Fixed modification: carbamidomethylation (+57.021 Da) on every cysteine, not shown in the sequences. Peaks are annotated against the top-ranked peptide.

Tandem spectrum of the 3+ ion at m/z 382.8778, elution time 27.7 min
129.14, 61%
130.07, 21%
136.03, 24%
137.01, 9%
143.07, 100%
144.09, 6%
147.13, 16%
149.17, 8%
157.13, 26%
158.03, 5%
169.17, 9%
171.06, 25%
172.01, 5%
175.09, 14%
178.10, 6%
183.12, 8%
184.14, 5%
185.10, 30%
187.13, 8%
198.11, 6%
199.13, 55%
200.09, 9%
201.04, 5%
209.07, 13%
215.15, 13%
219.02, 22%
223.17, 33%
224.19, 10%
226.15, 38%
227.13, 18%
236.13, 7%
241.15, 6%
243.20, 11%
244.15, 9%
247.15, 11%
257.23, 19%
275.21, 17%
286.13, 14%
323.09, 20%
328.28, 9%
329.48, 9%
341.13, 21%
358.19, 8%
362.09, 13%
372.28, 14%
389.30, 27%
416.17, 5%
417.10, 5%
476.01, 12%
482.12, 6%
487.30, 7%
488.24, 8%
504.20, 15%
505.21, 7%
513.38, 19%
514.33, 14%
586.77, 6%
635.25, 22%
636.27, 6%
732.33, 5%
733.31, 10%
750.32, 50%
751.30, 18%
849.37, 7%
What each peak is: 147.13 -> y1 +K, 275.21 -> y2 +K, 389.30 -> y3 +N, 504.20 -> y4 +D, 635.25 -> y5 +M, 750.32 -> y6 +D, 849.37 -> y7 +V, 129.14 -> y1-H2O, 487.30 -> y4-NH3, 732.33 -> y6-H2O, 733.31 -> y6-NH3, 416.17 -> y7-H2O^2, 199.13 -> a2, 505.21 -> y4 M+1, 636.27 -> y5 M+1, 751.30 -> y6 M+1
Rank 1: IIAVDMDNKK
Match confidence: secure, 99%
Formula: C49H87N13O16S
Calculated mass: 1145.6114 Da
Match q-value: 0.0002
Taxon: Mycolicibacterium smegmatis
Observed mass: 1145.612 Da
Residues whose order the peaks leave open: I1-A3

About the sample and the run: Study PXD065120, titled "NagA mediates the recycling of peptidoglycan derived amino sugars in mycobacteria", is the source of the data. Biological source: Mycolicibacterium smegmatis. Recorded for this sample: material: whole cells; medium: Middlebrook 7H9; time: mid-exponential phase (OD600 0.8); genotype: nagA deletion mutant. Digestion was done with trypsin. Spectra from Orbitrap Fusion. Fragment tolerance: 0.5 m/z.